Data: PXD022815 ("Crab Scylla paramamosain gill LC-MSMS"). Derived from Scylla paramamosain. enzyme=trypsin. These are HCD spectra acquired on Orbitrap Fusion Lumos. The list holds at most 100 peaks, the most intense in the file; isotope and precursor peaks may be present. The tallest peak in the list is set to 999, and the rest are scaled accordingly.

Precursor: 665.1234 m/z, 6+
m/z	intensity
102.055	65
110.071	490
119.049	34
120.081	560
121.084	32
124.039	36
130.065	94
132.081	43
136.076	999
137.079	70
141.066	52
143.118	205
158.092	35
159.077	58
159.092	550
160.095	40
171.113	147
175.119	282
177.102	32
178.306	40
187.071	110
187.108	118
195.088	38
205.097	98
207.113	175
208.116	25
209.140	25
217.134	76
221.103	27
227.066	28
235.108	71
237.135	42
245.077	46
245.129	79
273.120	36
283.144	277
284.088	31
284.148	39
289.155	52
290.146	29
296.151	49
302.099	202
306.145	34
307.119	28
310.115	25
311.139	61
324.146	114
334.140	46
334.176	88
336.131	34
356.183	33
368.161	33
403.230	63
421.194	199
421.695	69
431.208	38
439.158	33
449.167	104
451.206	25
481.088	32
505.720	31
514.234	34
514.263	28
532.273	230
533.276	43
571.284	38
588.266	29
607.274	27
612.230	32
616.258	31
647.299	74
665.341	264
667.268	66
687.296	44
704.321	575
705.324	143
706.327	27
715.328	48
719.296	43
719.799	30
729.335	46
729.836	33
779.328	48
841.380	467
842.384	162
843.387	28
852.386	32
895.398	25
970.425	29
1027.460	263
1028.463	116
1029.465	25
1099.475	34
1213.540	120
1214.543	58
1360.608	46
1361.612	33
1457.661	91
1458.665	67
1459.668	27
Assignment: VAYFGEDVGM(ox)NSHHVHWHM(ox)DFPFWWHGDEIDR
Confidence: strong, 90%
Monoisotopic mass: 3984.6950 Da | Mass error: +0.4 ppm | Explained intensity: 86% | Cleavages seen: 13 of 31 | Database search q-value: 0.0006 | Protein: Tyrosinase copper-binding domain-containing protein (O3P69_004987, A0AAW0UCQ1) | Protein positions: 197-228 | Protein's organism: Scylla paramamosain | Stretches of unproven order: V1-A2, F4-F21
Ion assignments: 102.06 is imm. E, 110.07 is imm. H, 120.08 is imm. F, 121.08 is imm. F isotope, 136.08 is imm. Y, 137.08 is imm. Y isotope, 143.12 is a2, 158.09 is y1-NH3, 159.08 is GE-CO internal, 159.09 is imm. W, 160.10 is imm. W isotope, 171.11 is b2, 175.12 is y1, 177.10 is FG-CO internal, 187.07 is GE internal, 195.09 is HG internal, 205.10 is FG internal, 207.11 is AY-CO internal, 208.12 is AY-CO internal isotope, 209.14 is HV-CO internal, 217.13 is FP-CO internal, 227.07 is ED-H2O internal, 235.11 is AY internal, 237.14 is HV internal, 245.08 is ED internal, 245.13 is FP internal, 273.12 is y2-NH3, 283.14 is YF-CO internal, 284.09 is GED-H2O internal, 284.15 is YF-CO internal isotope, 290.15 is y2, 296.15 is HW-CO internal, 302.10 is GED internal, 310.12 is HGD internal, 311.14 is YF internal, 324.15 is HW internal, 334.14 is FGE internal, 334.18 is b3, 368.16 is YFG internal, 403.23 is y3, 421.19 is y7²⁺, 421.70 is y7²⁺ isotope, 431.21 is PFW internal, 439.16 is HGDE internal, 449.17 is FGED internal, 505.72 is y8-NH3²⁺, 514.23 is y8²⁺, 514.26 is y4-H2O, 532.27 is y4, 533.28 is y4 isotope, 607.27 is y9²⁺, 647.30 is y5, 687.30 is y6-NH3, 704.32 is y6, 705.32 is y6 isotope, 706.33 is y6 2nd isotope, 729.34 is y11²⁺, 729.84 is y11²⁺ isotope, 841.38 is y7, 842.38 is y7 isotope, 843.39 is y7 2nd isotope, 1027.46 is y8, 1028.46 is y8 isotope, 1029.47 is y8 2nd isotope, 1213.54 is y9, 1214.54 is y9 isotope, 1360.61 is y10, 1361.61 is y10 isotope, 1457.66 is y11, 1458.67 is y11 isotope, 1459.67 is y11 2nd isotope